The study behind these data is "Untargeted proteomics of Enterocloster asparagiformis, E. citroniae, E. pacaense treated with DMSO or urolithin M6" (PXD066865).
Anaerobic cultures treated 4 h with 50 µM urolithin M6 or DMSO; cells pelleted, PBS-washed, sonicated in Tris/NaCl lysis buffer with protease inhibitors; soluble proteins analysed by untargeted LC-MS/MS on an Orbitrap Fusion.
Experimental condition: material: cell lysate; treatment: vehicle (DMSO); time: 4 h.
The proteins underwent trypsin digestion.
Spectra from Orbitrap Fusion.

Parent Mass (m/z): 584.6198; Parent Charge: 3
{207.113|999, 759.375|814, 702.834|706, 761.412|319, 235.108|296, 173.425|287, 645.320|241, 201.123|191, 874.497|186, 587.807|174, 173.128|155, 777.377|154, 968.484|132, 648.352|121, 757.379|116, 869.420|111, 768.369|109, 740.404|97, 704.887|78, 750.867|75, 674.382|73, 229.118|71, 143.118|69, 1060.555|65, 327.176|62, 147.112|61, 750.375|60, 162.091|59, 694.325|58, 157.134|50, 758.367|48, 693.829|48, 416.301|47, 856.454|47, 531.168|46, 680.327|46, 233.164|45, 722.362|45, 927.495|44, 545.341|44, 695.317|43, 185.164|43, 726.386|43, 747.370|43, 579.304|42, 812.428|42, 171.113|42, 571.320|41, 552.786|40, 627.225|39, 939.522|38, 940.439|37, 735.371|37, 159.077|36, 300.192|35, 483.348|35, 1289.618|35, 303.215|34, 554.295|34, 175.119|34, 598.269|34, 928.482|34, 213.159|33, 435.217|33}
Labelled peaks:
ion	m/z
y1	147.112
internal-IS-CO	173.128
internal-IS	201.123
a2	207.113
internal-ID	229.118
b2	235.108
y2	303.215
y3	416.301
y4	545.341
y10^2	587.807
y11^2	645.320
y5	674.382
y12-H2O^2	693.829
y12-NH3^2	694.325
y12^2	702.834
y13-H2O^2	750.375
y13-NH3^2	750.867
y13^2	759.375
y6	761.412
y7	874.497
y9	1060.555
y11	1289.618
Top candidate: SFIDDNGEISEELRK [99%]
Mass error: +0.1 ppm | Protein: GTP pyrophosphokinase family protein (WMQ36_28170, A0ABV1DEQ8) | Protein positions: 194-208 | Measured neutral mass: 1750.838 Da | Stretches of unproven order: S1-F2, G7-E8